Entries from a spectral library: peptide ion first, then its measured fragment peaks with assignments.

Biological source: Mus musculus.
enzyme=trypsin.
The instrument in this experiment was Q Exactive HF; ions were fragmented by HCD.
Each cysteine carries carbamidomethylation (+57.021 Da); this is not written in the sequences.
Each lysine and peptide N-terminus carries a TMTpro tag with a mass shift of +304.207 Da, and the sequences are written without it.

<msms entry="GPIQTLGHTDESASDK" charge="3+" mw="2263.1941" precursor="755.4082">
<mz_values>122.0715 166.0976 167.0928 173.1498 175.1191 178.0613 183.1494 193.1088 195.0878 212.1031 217.0821 230.1704 233.1805 239.1141 248.1939 272.6927 286.6902 296.1353 297.2013 305.2144 323.2249 339.2029 350.7194 354.1407 362.2359 388.2880 392.2377 401.2432 411.1624 451.3201 459.2884 540.8283 544.3781 554.8259 566.3475 572.3732 589.4001 605.3486 638.3108 647.3162 653.3796 653.8574 662.8629 672.4371 700.4318 724.4164 727.3824 757.4504 757.4881 761.8945 773.4841 783.4692 801.4797 811.4490 886.5694 896.5532 914.5636 922.4810 940.4916 971.5854 1055.5133 1156.5665 1170.6001 1350.6486</mz_values>
<intensity_values>5.73 5.66 31.06 7.21 8.39 6.94 17.71 5.42 36.80 10.84 5.13 43.86 9.44 16.14 5.36 9.19 8.53 7.56 8.69 34.77 16.37 8.87 10.76 5.44 74.00 18.20 15.91 11.35 8.33 100.00 5.52 8.49 39.76 9.86 23.31 79.71 9.11 7.54 7.76 5.20 45.70 9.44 15.71 8.29 62.57 26.76 6.48 8.40 5.37 9.23 7.52 32.29 42.61 28.99 9.37 13.50 27.05 6.37 14.98 64.35 14.05 17.88 5.63 8.43</intensity_values>
<ann>"" "" "internal GH-CO" "" "" "" "" "" "internal GH" "" "internal TD" "" "" "internal HT" "" "" "" "internal GHT" "" "tag ion" "" "internal PIQ" "" "internal HTD" "b1" "" "" "" "internal GHTD" "y1" "b2" "" "a3" "b8++" "y2" "b3" "" "b9++" "y9-H2O++" "y9++" "y3" "b10-H2O++" "b10++" "a4" "b4" "y4" "b11++" "" "" "b12-H2O++" "a5" "b5-H2O" "b5" "y5" "a6" "b6-H2O" "b6" "y6-H2O" "y6" "b7" "y7" "y8" "" "y10"</ann>
</msms>
Certainty: almost certain

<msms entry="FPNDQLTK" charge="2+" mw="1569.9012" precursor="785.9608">
<mz_values>120.0811 136.0618 136.0759 152.0567 167.0817 173.1498 175.1191 212.1033 227.0667 230.1705 233.1805 244.0928 248.1939 304.2302 305.2144 310.1036 322.2412 323.2250 327.1300 344.1571 358.1362 373.2007 381.2136 388.2882 398.2489 404.2829 424.2880 433.2731 438.1626 451.3201 452.2831 455.1883 457.2110 461.3054 534.3578 540.2786 548.3741 552.3680 568.2728 622.3668 651.3103 663.3794 665.4521 775.5005 776.4828 778.4062 793.5118 815.4260 890.4711 906.4645 908.5396 948.4955 964.5175 965.5157 1019.5479 1022.5822 1101.6238 1112.5829 1119.6329 1266.7043 1341.7511 1398.7723 1415.7949 1416.7916</mz_values>
<intensity_values>4.27 10.15 3.89 5.51 5.24 11.31 10.81 7.03 3.24 48.33 5.56 2.85 12.10 6.75 58.58 3.55 2.85 17.71 18.13 4.90 3.12 3.01 4.12 16.28 5.62 3.27 81.43 3.69 3.82 53.79 100.00 15.95 7.44 3.30 4.76 3.75 2.94 44.68 7.82 4.52 2.75 4.49 15.53 6.10 9.97 19.84 12.95 4.48 6.38 11.68 7.87 2.78 4.91 14.97 6.29 3.67 3.59 2.80 28.24 2.89 3.39 5.86 4.18 21.10</intensity_values>
<ann>"immonium F" "" "" "" "" "" "" "internal PN" "" "" "" "internal DQ" "" "" "tag ion" "" "" "" "internal PND" "" "internal NDQ" "" "" "" "" "" "a1" "" "" "y1" "b1" "internal PNDQ" "" "" "y2-H2O" "" "" "y2" "internal PNDQL" "" "" "b3" "y3" "y4-H2O" "y4-NH3" "b4" "y4" "" "" "b5" "y5" "" "" "" "b6" "y6" "y7-H2O" "" "y7" "" "" "" "" ""</ann>
</msms>
Certainty: almost certain